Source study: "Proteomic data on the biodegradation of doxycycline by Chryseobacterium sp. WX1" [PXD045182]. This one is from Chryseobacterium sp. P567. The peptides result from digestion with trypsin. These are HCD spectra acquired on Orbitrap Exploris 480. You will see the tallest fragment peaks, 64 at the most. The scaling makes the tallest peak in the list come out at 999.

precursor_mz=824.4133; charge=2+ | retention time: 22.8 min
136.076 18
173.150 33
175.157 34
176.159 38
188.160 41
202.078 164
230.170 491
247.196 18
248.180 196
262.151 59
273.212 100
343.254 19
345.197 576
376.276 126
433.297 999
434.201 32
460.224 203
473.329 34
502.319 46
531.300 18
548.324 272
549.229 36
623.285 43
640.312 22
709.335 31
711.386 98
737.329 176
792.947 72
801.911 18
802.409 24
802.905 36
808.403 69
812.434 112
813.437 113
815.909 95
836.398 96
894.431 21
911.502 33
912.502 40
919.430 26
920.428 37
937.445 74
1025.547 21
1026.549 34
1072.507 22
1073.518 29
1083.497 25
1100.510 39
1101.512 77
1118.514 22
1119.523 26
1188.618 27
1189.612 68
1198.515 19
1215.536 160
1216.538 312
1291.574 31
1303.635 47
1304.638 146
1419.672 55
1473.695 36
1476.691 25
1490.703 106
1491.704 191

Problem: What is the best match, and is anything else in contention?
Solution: {"[+229.1629]-N[+0.9840]DYNVTYN[+0.9840]GK[+229.1629]": "99%"}

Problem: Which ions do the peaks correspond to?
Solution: 136.076 = immonium Y; 230.170 = whole tag; 345.197 = b1; 376.276 = y1; 433.297 = y2; 460.224 = b2; 531.300 = y3-NH3; 548.324 = y3; 623.285 = b3; 709.335 = a4; 711.386 = y4; 737.329 = b4; 808.403 = a5; 812.434 = y5; 813.437 = y5+i; 815.909 = parent-NH3^2; 836.398 = b5; 911.502 = y6; 919.430 = b6-H2O; 937.445 = b6; 1025.547 = y7; 1072.507 = a7; 1073.518 = a7+i; 1100.510 = b7; 1188.618 = y8; 1198.515 = b8-NH3; 1215.536 = b8; 1303.635 = y9

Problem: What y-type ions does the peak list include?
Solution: y1, y2, y3, y4, y5, y6, y7, y8 and y9.

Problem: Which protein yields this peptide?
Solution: Outer membrane lipoprotein carrier protein LolA (EG352_02330, A0A1Z3VZT5, Chryseobacterium indologenes), residues 125 to 134 (shared; other genes: 2).